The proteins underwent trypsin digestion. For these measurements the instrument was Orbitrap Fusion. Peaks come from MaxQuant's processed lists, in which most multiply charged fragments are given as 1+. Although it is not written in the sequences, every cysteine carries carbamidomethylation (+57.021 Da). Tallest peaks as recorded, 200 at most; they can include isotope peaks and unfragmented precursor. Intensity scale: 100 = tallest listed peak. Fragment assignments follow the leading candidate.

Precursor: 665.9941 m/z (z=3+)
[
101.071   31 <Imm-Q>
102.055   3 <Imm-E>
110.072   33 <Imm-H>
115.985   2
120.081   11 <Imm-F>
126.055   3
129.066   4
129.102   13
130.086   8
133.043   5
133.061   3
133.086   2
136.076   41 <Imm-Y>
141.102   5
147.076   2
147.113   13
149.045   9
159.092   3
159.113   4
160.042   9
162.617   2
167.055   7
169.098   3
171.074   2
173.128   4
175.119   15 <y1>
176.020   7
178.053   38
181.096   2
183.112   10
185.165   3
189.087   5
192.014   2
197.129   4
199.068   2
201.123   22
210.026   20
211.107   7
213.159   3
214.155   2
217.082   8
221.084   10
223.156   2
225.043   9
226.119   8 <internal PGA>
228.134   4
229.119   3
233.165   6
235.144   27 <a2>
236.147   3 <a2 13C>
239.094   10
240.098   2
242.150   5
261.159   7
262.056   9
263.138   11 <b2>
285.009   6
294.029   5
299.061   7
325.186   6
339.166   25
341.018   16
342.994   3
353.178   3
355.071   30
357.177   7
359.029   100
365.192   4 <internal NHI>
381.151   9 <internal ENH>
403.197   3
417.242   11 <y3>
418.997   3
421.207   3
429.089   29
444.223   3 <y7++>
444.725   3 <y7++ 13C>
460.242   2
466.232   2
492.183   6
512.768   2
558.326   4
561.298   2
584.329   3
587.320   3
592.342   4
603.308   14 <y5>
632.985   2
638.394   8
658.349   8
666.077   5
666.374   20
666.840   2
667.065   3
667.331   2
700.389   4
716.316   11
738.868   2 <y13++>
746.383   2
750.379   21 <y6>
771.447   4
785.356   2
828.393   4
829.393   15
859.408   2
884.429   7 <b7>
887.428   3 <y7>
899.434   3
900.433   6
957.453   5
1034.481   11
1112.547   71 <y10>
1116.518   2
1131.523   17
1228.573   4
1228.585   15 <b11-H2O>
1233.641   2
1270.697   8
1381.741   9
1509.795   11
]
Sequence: VYQENHIPGAHFADLER - 99%
Modifications: none
Mass error: +0.3 ppm
Backbone bonds with an ion: 8 of 16
Neutral mass: 1994.960 Da
Residues whose order the peaks leave open: V1-Y2, Q3-E4, N5-I7, P8-A10, A13-D14, L15-E16